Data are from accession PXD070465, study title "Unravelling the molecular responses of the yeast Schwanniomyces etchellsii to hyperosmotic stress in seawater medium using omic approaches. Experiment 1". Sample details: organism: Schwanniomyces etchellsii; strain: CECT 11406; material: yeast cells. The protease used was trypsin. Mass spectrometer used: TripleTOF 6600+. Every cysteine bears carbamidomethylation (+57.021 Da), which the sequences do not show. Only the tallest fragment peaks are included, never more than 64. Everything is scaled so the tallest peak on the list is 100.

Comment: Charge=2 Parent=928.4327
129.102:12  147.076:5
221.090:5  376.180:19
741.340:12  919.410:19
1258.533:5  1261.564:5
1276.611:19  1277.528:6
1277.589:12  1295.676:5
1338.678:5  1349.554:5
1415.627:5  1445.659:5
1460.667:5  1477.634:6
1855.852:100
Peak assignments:
ion	m/z
y10	1276.61
b3	376.18
b12	1477.63
y1-H2O	129.10
precursor-H2O++	919.41
precursor	1855.85
Proposed peptide: LFDGFGYYKQEEMTK
Match probability: 60%
Observed mass: 1854.851 Da